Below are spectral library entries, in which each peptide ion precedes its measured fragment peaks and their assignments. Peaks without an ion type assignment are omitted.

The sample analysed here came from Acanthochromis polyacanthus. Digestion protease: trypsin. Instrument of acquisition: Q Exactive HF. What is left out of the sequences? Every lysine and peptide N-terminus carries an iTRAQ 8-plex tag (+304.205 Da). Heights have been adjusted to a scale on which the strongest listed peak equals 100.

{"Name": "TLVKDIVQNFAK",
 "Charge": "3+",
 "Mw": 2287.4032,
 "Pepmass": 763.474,
 "mz_array": [101.071, 305.209, 406.256, 451.315, 501.337, 519.343, 522.354, 583.374, 618.407, 639.913, 669.421, 783.469, 894.493, 911.529, 1010.592, 1123.676],
 "intensity_array": [17, 65, 29, 100, 6, 22, 52, 26, 27, 7, 18, 19, 8, 17, 15, 7],
 "label": ["Q immonium", "tag ion", "b1", "y1", "b2-H2O", "b2", "y2", "b5++", "b3", "b6++", "y3", "y4", "y5-NH3", "y5", "y6", "y7"]}
Reliability: high

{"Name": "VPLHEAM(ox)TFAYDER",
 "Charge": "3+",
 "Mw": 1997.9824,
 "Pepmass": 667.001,
 "mz_array": [102.055, 104.053, 110.072, 112.087, 136.075, 158.093, 175.119, 304.161, 376.244, 404.279, 586.419, 614.415, 800.361, 901.407, 984.444, 1055.482, 1184.519],
 "intensity_array": [5, 5, 100, 3, 13, 4, 42, 37, 5, 47, 2, 24, 4, 7, 5, 11, 6],
 "label": ["E immonium", "M immonium", "H immonium", "R-NH3 immonium", "Y immonium", "y1-NH3", "y1", "y2", "b4++", "b1", "a3", "b3", "y6", "y7", "y8-CH4SO", "y9-CH4SO", "y10-CH4SO"]}
Reliability: high

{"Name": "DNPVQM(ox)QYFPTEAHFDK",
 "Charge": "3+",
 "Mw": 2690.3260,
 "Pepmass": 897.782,
 "mz_array": [101.071, 110.072, 136.076, 199.108, 209.104, 212.103, 276.101, 285.135, 305.210, 325.187, 404.160, 420.237, 451.316, 534.280, 566.343, 624.830, 631.333, 713.412, 730.402, 850.473, 858.461, 921.510, 1005.490, 1069.561, 1133.556, 1151.590, 1232.625, 1248.650, 1296.612, 1379.693, 1395.722, 1443.672],
 "intensity_array": [18, 50, 59, 10, 11, 12, 31, 9, 22, 10, 13, 65, 69, 100, 37, 16, 19, 55, 68, 33, 57, 19, 16, 15, 24, 9, 11, 56, 10, 10, 13, 12],
 "label": ["Q immonium", "H immonium", "Y immonium", "int. PT", "int. AH", "int. NP", "int. QM(ox)", "int. HF", "tag ion", "int. PVQ", "int. QM(ox)Q", "b1", "y1", "b2", "y2", "y8++", "b3", "y3", "b4", "y4", "b5", "y5", "b6", "b7-CH4SO", "b7", "y7", "b8-CH4SO", "y8", "b8", "b9-CH4SO", "y9", "b9"]}
Reliability: high

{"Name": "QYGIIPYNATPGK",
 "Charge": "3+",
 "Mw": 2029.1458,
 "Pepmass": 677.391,
 "mz_array": [101.072, 136.076, 303.199, 305.210, 375.166, 433.266, 446.201, 451.315, 508.338, 596.336, 605.389, 653.353, 706.438, 738.440, 766.435, 851.521, 879.520],
 "intensity_array": [8, 20, 12, 30, 34, 28, 21, 49, 26, 8, 100, 32, 11, 14, 57, 7, 55],
 "label": ["Q immonium", "Y immonium", "y3++", "tag ion", "int. PYN", "b1", "int. PYNA", "y1", "y2", "b2", "y3", "b3", "y4", "a4", "b4", "a5", "b5"]}
Reliability: high